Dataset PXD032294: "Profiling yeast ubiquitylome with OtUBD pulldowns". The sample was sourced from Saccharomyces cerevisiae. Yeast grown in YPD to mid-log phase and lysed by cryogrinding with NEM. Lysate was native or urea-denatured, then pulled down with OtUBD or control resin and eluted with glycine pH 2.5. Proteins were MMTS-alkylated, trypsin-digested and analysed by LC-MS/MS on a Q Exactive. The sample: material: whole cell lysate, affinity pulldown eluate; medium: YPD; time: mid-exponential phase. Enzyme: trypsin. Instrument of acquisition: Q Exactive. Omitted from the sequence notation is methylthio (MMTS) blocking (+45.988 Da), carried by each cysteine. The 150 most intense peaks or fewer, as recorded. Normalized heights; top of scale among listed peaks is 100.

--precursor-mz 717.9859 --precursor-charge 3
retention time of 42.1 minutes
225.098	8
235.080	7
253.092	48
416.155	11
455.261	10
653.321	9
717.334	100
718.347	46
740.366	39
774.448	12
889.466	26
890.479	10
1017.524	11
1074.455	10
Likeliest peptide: DHYSHENDHQDVSQLATR, probability 90%
Elemental formula: C88H130N30O34
Theoretical neutral mass: 2150.9366 Da
Source protein: Zinc-regulated transporter 2 (ZRT2, Q12436)
Taxon: Saccharomyces cerevisiae
Measured neutral mass: 2150.936 Da
Residues whose order the peaks leave open: D1-H2, S4-H9, V12-R18
Peaks accounted for:
- 774.45: y7+
- 889.47: y8+ +D
- 1017.52: y9+ +Q
- 253.09: b2+ +DH
- 416.16: b3+ +Y
- 235.08: b2-H2O+
- 225.10: a2+